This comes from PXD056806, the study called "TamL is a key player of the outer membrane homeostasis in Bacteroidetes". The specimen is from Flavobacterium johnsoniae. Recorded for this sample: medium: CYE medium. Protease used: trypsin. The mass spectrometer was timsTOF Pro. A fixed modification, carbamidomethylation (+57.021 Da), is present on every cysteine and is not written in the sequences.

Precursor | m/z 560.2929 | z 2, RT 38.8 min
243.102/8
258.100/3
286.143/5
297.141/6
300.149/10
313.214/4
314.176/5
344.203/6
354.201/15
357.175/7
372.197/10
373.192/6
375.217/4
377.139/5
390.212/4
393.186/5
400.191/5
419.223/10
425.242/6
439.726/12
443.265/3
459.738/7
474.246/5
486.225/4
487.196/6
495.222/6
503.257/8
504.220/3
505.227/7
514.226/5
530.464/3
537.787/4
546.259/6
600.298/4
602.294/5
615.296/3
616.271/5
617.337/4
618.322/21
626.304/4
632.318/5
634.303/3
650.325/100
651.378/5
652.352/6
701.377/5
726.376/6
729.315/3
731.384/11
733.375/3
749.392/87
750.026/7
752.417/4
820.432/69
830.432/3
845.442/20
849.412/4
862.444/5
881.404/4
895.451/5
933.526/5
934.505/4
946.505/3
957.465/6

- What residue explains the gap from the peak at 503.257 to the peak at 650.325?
  The two peaks differ by 147.068; this matches phenylalanine (F), residue mass 147.068.

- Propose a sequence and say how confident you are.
  1. GELAVFNNQK (confident)

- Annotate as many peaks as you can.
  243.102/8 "n/a"
258.100/3 "n/a"
286.143/5 "n/a"
297.141/6 "n/a"
300.149/10 "n/a"
313.214/4 "n/a"
314.176/5 "n/a"
344.203/6 "n/a"
354.201/15 "n/a"
357.175/7 "n/a"
372.197/10 "n/a"
373.192/6 "n/a"
375.217/4 "n/a"
377.139/5 "n/a"
390.212/4 "n/a"
393.186/5 "n/a"
400.191/5 "n/a"
419.223/10 "n/a"
425.242/6 "n/a"
439.726/12 "n/a"
443.265/3 "n/a"
459.738/7 "n/a"
474.246/5 "n/a"
486.225/4 "y4-NH3"
487.196/6 "n/a"
495.222/6 "n/a"
503.257/8 "y4"
504.220/3 "FNNQ internal"
505.227/7 "n/a"
514.226/5 "n/a"
530.464/3 "n/a"
537.787/4 "n/a"
546.259/6 "n/a"
600.298/4 "n/a"
602.294/5 "n/a"
615.296/3 "n/a"
616.271/5 "n/a"
617.337/4 "b6"
618.322/21 "n/a"
626.304/4 "n/a"
632.318/5 "n/a"
634.303/3 "n/a"
650.325/100 "y5"
651.378/5 "n/a"
652.352/6 "n/a"
701.377/5 "n/a"
726.376/6 "n/a"
729.315/3 "n/a"
731.384/11 "b7"
733.375/3 "n/a"
749.392/87 "y6"
750.026/7 "n/a"
752.417/4 "n/a"
820.432/69 "y7"
830.432/3 "n/a"
845.442/20 "n/a"
849.412/4 "n/a"
862.444/5 "n/a"
881.404/4 "n/a"
895.451/5 "n/a"
933.526/5 "y8"
934.505/4 "n/a"
946.505/3 "n/a"
957.465/6 "n/a"

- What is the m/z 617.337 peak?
  The peak at m/z 617.337 belongs to b6, i.e. the first 6 residues (GELAVF), charge 1+.

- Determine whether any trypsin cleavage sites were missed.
  Missed sites: 0.

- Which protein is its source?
  Molybdate transport system ATP-binding protein (SAMN05444388_10432, A0A1M5M387), residues 28 to 37 (not unique: other genes encoding it, 1).